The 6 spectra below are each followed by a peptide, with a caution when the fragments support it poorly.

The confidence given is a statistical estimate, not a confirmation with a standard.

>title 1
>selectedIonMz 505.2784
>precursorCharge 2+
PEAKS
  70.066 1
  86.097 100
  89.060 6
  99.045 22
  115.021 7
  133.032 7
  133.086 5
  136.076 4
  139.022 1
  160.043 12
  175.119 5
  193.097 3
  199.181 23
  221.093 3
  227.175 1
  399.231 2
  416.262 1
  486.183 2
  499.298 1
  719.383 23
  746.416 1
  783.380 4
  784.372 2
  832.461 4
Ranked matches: {"ILGYM(+15.99)QLR": "very likely, 90%"}
Precursor error: -0.4 ppm
Marked peaks: 86.097 [imm. L/I]; 136.076 [imm. Y]; 175.119 [y1]; 193.097 [int. GY-CO]; 199.181 [a2]; 221.093 [int. GY]; 227.175 [b2]; 399.231 [y3-NH3]; 416.262 [y3]; 499.298 [y4-CH4SO]; 719.383 [y6-CH4SO]; 783.380 [y6]

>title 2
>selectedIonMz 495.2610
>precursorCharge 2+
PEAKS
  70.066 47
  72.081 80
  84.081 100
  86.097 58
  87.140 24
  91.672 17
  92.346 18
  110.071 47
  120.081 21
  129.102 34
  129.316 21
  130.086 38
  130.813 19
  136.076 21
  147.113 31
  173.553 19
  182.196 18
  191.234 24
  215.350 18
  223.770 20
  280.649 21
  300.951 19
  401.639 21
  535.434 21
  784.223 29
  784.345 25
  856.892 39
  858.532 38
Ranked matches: unidentified

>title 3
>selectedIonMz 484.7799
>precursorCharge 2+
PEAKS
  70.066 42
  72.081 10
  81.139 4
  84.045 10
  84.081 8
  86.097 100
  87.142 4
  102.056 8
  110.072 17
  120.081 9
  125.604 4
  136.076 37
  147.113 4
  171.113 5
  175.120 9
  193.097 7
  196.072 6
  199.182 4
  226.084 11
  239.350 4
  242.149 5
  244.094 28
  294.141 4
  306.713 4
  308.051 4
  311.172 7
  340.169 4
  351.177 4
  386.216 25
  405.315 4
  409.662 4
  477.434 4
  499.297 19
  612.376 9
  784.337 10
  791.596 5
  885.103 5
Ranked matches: {"ENIILGPGR": "likely, 80%", "anything else": "long shot, 20%"}
Marked peaks: 70.066 [imm. P]; 84.045 [imm. E-H2O]; 86.097 [imm. L/I]; 102.056 [a1]; 171.113 [int. LG]; 175.120 [y1]; 226.084 [b2-H2O]; 244.094 [b2]; 386.216 [y4]; 499.297 [y5]; 612.376 [y6]

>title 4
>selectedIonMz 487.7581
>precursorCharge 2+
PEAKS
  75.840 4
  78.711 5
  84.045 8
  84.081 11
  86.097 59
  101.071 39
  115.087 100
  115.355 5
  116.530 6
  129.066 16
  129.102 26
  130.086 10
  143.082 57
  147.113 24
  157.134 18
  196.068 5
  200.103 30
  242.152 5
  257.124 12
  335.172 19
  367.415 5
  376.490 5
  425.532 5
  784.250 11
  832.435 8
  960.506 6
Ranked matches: {"AAGAQIQGMK": "likely, 70%", "anything else": "long shot, 30%"}
Marked peaks: 84.045 [imm. Q-NH3]; 84.081 [imm. K-NH3]; 86.097 [imm. L/I]; 101.071 [imm. Q]; 115.087 [a2]; 129.066 [int. AG]; 129.102 [y1-H2O]; 130.086 [y1-NH3]; 143.082 [b2]; 147.113 [y1]; 200.103 [b3]; 242.152 [int. QI]; 257.124 [int. GAQ]; 335.172 [y3]; 832.435 [y8]

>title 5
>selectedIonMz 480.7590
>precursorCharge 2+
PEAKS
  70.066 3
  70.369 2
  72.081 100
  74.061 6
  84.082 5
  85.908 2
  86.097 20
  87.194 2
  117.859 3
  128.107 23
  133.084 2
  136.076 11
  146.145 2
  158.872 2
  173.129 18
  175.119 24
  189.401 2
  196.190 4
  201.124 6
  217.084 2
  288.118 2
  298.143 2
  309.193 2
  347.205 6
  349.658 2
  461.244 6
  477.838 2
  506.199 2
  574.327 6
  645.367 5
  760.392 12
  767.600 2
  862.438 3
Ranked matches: {"VTDALNATR": "very likely, 95%"}
Precursor error: -0.2 ppm
Marked peaks: 72.081 [imm. V]; 74.061 [imm. T]; 86.097 [imm. L/I]; 173.129 [a2]; 175.119 [y1]; 201.124 [b2]; 288.118 [int. TDA]; 298.143 [b3-H2O]; 347.205 [y3]; 461.244 [y4]; 574.327 [y5]; 645.367 [y6]; 760.392 [y7]

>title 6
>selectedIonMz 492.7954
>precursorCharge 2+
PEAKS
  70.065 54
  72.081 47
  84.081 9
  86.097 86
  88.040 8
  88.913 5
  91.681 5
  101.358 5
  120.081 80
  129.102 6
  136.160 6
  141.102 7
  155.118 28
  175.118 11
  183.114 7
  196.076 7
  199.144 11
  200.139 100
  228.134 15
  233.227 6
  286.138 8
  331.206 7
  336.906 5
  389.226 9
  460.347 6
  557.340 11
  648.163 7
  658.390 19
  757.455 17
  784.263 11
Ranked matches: {"NIVVVEGVR": "toss-up, 60%", "anything else": "toss-up, 40%"}
Marked peaks: 72.081 [imm. V]; 86.097 [imm. L/I]; 175.118 [y1]; 199.144 [int. VV]; 200.139 [a2]; 228.134 [b2]; 286.138 [int. VEG]; 331.206 [y3]; 658.390 [y6]; 757.455 [y7]

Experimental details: Biological source: Mus musculus. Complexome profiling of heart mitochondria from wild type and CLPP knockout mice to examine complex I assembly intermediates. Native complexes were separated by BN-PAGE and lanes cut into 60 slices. Protein cleavage by trypsin. Recorded on Q Exactive. Fragments with a clear isotope pattern were recalculated as singly charged ions.